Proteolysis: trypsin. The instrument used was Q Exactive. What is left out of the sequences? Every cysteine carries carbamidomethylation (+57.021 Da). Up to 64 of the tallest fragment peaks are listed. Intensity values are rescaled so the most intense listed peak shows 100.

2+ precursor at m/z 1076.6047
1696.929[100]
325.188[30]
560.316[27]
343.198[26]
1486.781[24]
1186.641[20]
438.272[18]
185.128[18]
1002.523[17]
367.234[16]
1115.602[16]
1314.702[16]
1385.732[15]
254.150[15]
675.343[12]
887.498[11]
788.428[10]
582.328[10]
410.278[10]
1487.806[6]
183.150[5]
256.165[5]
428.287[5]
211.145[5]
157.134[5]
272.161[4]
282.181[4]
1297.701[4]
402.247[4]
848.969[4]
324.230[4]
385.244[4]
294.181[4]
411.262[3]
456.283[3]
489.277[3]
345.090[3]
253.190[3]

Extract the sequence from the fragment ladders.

The precursor is at m/z 1076.6047, its charge is 2+, and its neutral mass is 2151.195 Da.

y ladder (C-terminus first), start = water + proton (19.018):
y? 402.247: +383.229 = a gap that this step does not resolve
y? 489.277: +87.030 = S
y? 560.316: +71.039 = A
y? 675.343: +115.027 = D
y? 788.428: +113.085 = L/I
y? 887.498: +99.070 = V
y? 1002.523: +115.025 = D
y? 1115.602: +113.079 = L/I
y? 1186.641: +71.039 = A
y? 1314.702: +128.061 = Q
y? 1385.732: +71.030 = A
y? 1486.781: +101.049 = T
y? 1696.929: +210.148 = a gap, perhaps L/I + P
End of the y ladder to MH+: 455.27 = a gap that this step does not resolve

In the b series, reading runs from the N-terminus and begins at a proton (1.007):
b2 185.128: +184.121 = a gap, perhaps A + L/I
b3 256.165: +71.037 = A
b4 343.198: +87.033 = S
b5 456.283: +113.085 = L/I

The steps fix <gap 184.121>ASL<gap 210.148>TAQALDVLDAS<gap 383.229>, where a mass stands for residues that they leave open. L stands for leucine or isoleucine, which have the same mass.

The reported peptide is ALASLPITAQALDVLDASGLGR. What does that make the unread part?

Gap 184.121 -> AL (184.121)
Gap 210.148 -> PI (210.137)
Gap 383.229 -> GLGR (383.228)
The peptide's calculated mass is 2151.190 Da.

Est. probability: 99%
Marked peaks: {"157.13": "a2", "183.15": "internal-LP-CO", "185.13": "b2", "211.15": "internal-LP", "254.15": "internal-LAS-H2O", "256.17": "b3", "272.16": "internal-LAS", "324.23": "internal-LPI", "325.19": "b4-H2O", "343.20": "b4", "385.24": "internal-LASL", "402.25": "y4", "411.26": "internal-SLPI", "428.29": "a5", "438.27": "b5-H2O", "456.28": "b5", "489.28": "y5", "560.32": "y6", "582.33": "internal-PITAQA", "675.34": "y7", "788.43": "y8", "848.97": "y17++", "887.50": "y9", "1002.52": "y10", "1115.60": "y11", "1186.64": "y12", "1314.70": "y13", "1385.73": "y14", "1486.78": "y15", "1696.93": "y17"}